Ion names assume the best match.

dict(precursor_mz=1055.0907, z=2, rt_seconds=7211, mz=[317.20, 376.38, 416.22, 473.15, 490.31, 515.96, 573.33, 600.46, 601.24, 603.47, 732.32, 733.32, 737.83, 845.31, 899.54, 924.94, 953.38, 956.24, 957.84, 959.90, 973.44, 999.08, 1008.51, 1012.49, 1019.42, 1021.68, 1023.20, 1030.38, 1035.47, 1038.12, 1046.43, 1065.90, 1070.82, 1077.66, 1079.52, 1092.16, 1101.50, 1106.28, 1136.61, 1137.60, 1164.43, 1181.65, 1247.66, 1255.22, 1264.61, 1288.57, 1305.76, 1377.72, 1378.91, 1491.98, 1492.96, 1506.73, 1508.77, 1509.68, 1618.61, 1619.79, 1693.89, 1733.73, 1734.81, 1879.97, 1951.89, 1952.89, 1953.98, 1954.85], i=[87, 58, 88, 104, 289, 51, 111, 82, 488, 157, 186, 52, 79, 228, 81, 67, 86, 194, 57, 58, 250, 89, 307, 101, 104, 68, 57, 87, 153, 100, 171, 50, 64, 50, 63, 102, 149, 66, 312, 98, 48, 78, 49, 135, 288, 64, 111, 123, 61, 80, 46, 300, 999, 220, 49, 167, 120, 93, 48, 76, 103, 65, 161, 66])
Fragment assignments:
y1: 376.38
y2: 490.31
y3: 603.47
y4: 732.32
y6: 1008.51
y7: 1079.52
y8: 1136.61
y11: 1508.77
y13: 1693.89
b1: 317.20
b2: 416.22
b3: 473.15
b4: 601.24
b7: 973.44
b8: 1030.38
b9: 1101.50
b11: 1377.72
b12: 1506.73
b13: 1619.79
b14: 1733.73
b8-H2O: 1012.49
a4: 573.33
b6 or y5: 845.31
y9 or b10: 1264.61
y4 isotope: 733.32
y8 isotope: 1137.60
b11 isotope: 1378.91
y11 isotope: 1509.68
b14 isotope: 1734.81
Possible sequences:
#1 (tmt)-SVGQPFQGAYLEINK(tmt)	secure
Molecular formula: C91[13C]8H155N21[15N]2O27 | Theoretical neutral mass: 2108.1672 Da | Explained intensity: 66% | Backbone bonds with an ion: 11 of 14 | Protein's organism: Homo sapiens | Precursor neutral mass: 2108.167 Da | Residues whose order the peaks leave open: P5-Q7, Y10-L11

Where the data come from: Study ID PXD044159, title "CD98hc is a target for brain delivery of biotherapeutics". The sample was taken from Homo sapiens. The proteins were cleaved with trypsin. Mass spectrometer: Orbitrap Fusion. Fragmentation method: CID. MS2 resolution: low (0.5 m/z tolerance).